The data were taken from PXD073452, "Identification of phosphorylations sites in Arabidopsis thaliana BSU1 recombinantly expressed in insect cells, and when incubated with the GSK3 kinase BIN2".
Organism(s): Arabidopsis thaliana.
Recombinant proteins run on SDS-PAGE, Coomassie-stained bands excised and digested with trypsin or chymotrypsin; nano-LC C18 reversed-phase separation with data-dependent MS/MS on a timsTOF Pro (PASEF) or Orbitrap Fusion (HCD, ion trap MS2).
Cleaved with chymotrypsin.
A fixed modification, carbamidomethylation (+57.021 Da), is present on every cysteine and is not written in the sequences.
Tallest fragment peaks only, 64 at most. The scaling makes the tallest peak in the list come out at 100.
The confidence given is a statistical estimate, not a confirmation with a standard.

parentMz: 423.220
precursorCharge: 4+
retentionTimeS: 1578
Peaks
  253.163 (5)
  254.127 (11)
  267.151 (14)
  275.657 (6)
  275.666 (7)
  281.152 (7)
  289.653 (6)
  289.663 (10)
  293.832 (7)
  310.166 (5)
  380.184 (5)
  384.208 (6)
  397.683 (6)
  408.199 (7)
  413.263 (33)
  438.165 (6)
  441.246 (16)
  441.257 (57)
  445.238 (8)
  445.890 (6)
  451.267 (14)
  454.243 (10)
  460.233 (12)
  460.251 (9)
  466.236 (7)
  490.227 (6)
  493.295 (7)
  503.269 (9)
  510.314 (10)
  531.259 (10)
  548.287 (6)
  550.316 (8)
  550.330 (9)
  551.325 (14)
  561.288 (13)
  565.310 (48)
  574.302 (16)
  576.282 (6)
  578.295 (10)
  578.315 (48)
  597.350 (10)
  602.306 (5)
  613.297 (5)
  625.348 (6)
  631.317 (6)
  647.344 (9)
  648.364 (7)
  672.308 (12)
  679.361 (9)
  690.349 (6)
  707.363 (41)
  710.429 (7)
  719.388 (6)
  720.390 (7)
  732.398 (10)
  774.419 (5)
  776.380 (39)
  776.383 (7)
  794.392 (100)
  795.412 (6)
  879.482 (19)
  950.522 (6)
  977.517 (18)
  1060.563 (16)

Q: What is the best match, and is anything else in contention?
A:
  IRGNHESLAM(+15.99)NRIY (99%)

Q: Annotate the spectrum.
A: 451.267 [y3]; 565.310 [y4]; 441.257 [b4]; 578.315 [b5]; 289.663 [b5(2+)]; 707.363 [b6]; 794.392 [b7]; 454.243 [b8(2+)]; 548.287 [y4-NH3]; 719.388 [y6-CH4SO]; 253.163 [b2-NH3]; 561.288 [b5-NH3]; 281.152 [b5-NH3(2+)]; 776.380 [b7-H2O]; 445.238 [b8-H2O(2+)]; 413.263 [a4]; 679.361 [a6]

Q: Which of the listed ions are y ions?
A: y3 and y4.

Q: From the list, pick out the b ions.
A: b4, b5, b6, b7 and b8.

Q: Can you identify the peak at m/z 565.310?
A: The ion y4 accounts for m/z 565.310: the last 4 residues (NRIY), charge 1+.

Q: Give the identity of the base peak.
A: The peak at m/z 794.392 is b7: the first 7 residues (IRGNHES), charge 1+.